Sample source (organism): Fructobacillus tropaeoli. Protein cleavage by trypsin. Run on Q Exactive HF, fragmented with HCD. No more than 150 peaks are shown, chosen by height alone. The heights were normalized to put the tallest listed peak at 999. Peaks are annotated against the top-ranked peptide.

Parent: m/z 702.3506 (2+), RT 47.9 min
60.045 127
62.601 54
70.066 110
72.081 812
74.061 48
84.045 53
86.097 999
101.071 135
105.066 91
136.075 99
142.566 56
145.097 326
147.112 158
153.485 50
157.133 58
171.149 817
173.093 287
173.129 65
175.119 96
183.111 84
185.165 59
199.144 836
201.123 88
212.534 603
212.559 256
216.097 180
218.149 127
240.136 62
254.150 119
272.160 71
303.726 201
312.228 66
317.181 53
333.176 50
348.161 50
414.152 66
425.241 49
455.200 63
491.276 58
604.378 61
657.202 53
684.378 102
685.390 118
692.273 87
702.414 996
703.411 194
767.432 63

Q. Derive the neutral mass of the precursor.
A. The neutral mass is 1402.687 Da, from (m/z − 1.00728) × 2.

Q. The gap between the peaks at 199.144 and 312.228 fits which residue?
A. Subtraction gives 113.084, which matches the residue mass of leucine or isoleucine (L/I) (113.084).

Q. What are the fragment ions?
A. 147.112 y1 +K, 218.149 y2 +A, 333.176 y3 +D, 692.273 y6 +EDD, 199.144 b2 +VV, 312.228 b3 +I, 201.123 y2-NH3, 171.149 a2, 254.150 internal ISA-H2O, 272.160 internal ISA, 60.045 S immonium, 72.081 V immonium, 84.045 E-H2O immonium, 86.097 L/I immonium

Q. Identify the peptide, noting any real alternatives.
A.
- VVISAIEEDDDAK (99%)